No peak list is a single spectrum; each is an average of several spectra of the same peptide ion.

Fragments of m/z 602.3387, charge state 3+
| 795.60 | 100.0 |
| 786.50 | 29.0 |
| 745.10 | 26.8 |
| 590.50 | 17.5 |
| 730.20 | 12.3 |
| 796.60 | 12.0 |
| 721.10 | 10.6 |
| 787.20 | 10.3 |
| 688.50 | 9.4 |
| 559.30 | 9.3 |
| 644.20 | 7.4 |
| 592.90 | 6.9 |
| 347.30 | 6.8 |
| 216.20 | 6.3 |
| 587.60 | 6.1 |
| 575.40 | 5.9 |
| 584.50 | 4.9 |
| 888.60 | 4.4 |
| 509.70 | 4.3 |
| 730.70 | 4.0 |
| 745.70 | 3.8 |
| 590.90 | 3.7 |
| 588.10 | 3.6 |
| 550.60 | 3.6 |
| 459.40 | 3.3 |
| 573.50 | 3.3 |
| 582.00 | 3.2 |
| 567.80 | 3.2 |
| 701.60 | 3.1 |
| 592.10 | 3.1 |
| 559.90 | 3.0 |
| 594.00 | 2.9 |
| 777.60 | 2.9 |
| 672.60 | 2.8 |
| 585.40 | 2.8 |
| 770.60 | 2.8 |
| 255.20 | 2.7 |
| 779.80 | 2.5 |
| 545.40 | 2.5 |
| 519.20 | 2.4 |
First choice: SKTSDRLETVILDVTK (99%)
Molecular formula: C77H137N21O28
Bond coverage: 9 of 15
Stretches of unproven order: S1-K2, R6-E8, T9-V10, V14-K16
Fragment ions: 216.20 = b2; 347.30 = y3; 459.40 = b8++; 519.20 = b5; 559.30 = b10++; 575.40 = y5; 672.60 = b12++; 688.50 = y6; 701.60 = y12++; 721.10 = b13-H2O++; 730.20 = b13++; 745.10 = y13++; 786.50 = y14-H2O++; 787.20 = y14-NH3++; 795.60 = y14++; 888.60 = y8

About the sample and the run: The biological source of the sample is Rattus norvegicus. Precursors were fragmented using CID. MS2 resolution: low (0.5 m/z tolerance).